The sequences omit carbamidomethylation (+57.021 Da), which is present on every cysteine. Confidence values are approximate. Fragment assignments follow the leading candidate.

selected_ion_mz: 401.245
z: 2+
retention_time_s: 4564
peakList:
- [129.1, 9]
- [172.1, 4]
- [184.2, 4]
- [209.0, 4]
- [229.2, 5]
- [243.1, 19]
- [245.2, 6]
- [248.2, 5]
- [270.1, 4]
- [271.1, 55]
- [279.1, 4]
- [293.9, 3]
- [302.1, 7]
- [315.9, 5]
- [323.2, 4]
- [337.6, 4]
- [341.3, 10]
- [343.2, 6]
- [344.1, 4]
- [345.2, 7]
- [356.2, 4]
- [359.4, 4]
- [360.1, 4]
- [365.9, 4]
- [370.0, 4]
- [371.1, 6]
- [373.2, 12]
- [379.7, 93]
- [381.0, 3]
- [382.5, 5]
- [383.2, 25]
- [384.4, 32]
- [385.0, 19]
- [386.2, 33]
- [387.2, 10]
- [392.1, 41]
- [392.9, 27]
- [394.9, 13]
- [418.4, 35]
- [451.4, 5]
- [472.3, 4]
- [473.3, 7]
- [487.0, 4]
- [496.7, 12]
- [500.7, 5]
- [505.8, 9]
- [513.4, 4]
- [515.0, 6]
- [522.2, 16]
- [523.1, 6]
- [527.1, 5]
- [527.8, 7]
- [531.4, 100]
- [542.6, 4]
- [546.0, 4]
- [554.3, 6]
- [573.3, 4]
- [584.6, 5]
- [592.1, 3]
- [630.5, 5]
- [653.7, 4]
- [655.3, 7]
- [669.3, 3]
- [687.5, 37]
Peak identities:
| m/z | ion |
|---|---|
| 248.2 | y2 +TK |
| 418.4 | y4 +GL |
| 531.4 | y5 +I |
| 630.5 | y6 +V |
| 687.5 | y7 +G |
| 172.1 | b2 +[+43.0058]-AG |
| 271.1 | b3 +V |
| 384.4 | b4 +I |
| 554.3 | b6 +GL |
| 655.3 | b7 +T |
| 129.1 | y1-H2O |
| 513.4 | y5-H2O |
| 243.1 | a3 |
| 392.1 | prec-H2O^2 |
Putative peptide: [+43.0058]-AGVIGLTK [85%]
Modified residues: carbamylation on the N-terminus
Calculated monoisotopic mass: 800.4756 Da
Share of listed intensity explained: 44%
Protein match: 3-oxoacyl-[acyl-carrier-protein] reductase FabG (fabG, P51831)
Protein's organism: Bacillus subtilis
Precursor neutral mass: 800.475 Da
Order taken from the database: G5-L6

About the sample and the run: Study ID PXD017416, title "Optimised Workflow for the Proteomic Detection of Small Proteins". Sample origin: Bacillus subtilis subsp. subtilis str. 168. Experimental condition: strain: 168 trp+; material: cells; extract: Lys-C digest; method: LTQ Orbitrap Elite, CID. Fragment ions were generated by CID. Expect fragment mass errors of up to 0.5 m/z.